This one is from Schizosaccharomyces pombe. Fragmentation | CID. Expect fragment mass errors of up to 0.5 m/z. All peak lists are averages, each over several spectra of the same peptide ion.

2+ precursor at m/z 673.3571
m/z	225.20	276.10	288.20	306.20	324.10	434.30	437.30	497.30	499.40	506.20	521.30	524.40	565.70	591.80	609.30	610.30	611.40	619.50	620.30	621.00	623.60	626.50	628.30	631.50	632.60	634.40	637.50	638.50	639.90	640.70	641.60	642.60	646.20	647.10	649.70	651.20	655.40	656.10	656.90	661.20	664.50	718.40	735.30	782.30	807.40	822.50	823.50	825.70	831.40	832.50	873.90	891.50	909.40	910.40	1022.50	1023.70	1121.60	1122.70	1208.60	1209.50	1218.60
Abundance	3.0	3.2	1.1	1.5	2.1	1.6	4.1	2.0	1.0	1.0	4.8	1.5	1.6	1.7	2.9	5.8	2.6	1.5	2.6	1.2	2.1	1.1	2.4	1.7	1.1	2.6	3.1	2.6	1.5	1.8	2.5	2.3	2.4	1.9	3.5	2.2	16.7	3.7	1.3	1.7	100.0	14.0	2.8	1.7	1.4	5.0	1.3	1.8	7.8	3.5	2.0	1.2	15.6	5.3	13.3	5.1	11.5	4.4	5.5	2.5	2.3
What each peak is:
521.30: y5
634.40: y6 +L
735.30: y7 +T
822.50: y8 +S
909.40: y9 +S
1022.50: y10 +I
1121.60: y11 +V
1208.60: y12 +S
225.20: b2 +HS
324.10: b3 +V
437.30: b4 +I
718.40: y7-NH3
664.50: p-H2O++
823.50: y8 13C
910.40: y9 13C
1122.70: y11 13C
1209.50: y12 13C
Potential peptides:
  HSVISSTLSTTGR [99%]
Modifications: none; Calculated mass: 1344.6997 Da; From protein: Replication factor A protein 1 (ssb1, Q92372)